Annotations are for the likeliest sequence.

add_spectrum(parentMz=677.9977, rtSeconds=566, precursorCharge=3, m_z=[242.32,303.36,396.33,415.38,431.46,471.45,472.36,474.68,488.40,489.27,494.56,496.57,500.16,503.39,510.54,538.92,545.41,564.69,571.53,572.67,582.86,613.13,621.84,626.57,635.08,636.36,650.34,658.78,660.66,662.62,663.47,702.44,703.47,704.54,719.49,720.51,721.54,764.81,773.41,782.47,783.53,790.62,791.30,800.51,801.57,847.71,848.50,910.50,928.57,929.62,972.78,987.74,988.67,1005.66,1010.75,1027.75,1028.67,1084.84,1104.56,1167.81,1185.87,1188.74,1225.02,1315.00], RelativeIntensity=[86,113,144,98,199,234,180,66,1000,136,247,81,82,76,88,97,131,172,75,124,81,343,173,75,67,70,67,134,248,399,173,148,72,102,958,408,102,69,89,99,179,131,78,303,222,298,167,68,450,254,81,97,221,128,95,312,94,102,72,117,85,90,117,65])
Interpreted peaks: 303.36 (y2+) | 431.46 (y3+) | 474.68 (y10++) | 488.40 (y4+) | 489.27 (y4+ iso1) | 494.56 (y11-H2O++) | 503.39 (y11++) | 613.13 (b13-H2O++) | 621.84 (b13++) | 662.62 (y6+) | 663.47 (y6+ iso1) | 702.44 (y7-NH3+) | 703.47 (y7-NH3+ iso1) | 719.49 (y7+) | 720.51 (y7+ iso1) | 782.47 (b8-H2O+) | 783.53 (b8-NH3+) | 790.62 (y8+) | 800.51 (b8+) | 910.50 (b9-H2O+) | 928.57 (b9+) | 1005.66 (y11+) | 1027.75 (b10+) | 1028.67 (b10+ iso1) | 1104.56 (y12+)
Match: SPTADQSIQVGTGAGSSGQQR, 99%
Modifications: none; Formula: C80H134N28O34; Calculated monoisotopic mass: 2030.9617 Da; Mass error: +4.7 ppm; Intensity explained: 57%; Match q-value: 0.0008; Precursor neutral mass: 2030.971 Da; Residues the ladder does not order: S1-I8, T12-G13, Q20-R21

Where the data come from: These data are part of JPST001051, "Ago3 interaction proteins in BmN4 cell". Source species: Bombyx mori. The sample: strain: BmN4; material: cell lysate; extract: anti-Ago3 immunoprecipitate. Digestion: trypsin. MS/MS on LTQ Orbitrap Velos, fragmentation by CID. Fragment m/z values are accurate only to about 0.5.